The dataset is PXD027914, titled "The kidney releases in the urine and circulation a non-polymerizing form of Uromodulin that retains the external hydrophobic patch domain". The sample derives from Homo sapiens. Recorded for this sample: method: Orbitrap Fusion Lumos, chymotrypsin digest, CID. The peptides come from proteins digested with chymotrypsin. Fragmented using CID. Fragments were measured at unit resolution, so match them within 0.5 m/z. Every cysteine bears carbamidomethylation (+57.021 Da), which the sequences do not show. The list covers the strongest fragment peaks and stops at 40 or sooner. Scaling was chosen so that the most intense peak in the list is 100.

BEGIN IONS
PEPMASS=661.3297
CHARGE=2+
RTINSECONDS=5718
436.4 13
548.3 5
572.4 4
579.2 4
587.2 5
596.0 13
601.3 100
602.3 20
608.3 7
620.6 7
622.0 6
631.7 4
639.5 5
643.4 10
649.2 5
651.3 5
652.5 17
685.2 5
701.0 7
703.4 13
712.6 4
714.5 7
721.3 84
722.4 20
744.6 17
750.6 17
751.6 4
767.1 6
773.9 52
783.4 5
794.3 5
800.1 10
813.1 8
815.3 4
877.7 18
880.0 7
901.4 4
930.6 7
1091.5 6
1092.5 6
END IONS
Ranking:
1) VYEDTLPGSEVL | 90%
Mods: none | Precursor mass error: -0.0 ppm | Share of listed intensity explained: 52% | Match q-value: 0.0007 | Neutral mass: 1320.645 Da
Annotation:
ion	m/z
y6	601.3
b6	721.3
b6 13C	722.4
y6 13C	602.3
precursor-H2O²⁺	652.5
b6-H2O	703.4
y9	930.6
y7	714.5
b5	608.3
b10	1091.5